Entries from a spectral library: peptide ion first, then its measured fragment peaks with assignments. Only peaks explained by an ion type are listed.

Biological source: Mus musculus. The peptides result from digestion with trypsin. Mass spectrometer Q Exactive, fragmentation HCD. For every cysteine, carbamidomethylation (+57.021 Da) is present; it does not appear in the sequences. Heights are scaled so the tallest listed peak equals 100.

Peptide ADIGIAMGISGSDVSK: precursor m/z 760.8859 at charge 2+
[129.1026, 14] = y1-H2O+|[143.1182, 19] = internal IG-CO|[147.1131, 13] = y1+|[171.1132, 19] = internal IG|[187.0716, 9] = b2+|[201.1238, 11] = internal IS|[234.1455, 21] = y2+|[242.1502, 16] = internal GIA|
[286.1401, 16] = internal DIG|[300.1564, 11] = b3+|[333.2133, 12] = y3+|[339.1658, 8] = b4-H2O+|[355.2344, 7] = internal IGIA|[357.1779, 78] = b4+|[373.1910, 7] = internal GIAM|[442.2691, 26] = a5+|
[470.2621, 30] = b5+|[513.3013, 8] = a6+|[541.3013, 22] = b6+|[592.2966, 18] = y6+|[679.3273, 47] = y7+|[792.4073, 15] = y8+|[849.4333, 76] = y9+|[980.4763, 51] = y10+|
[1051.5112, 100] = y11+|[1221.6184, 21] = y13+
Assignment confidence: almost certain, 99%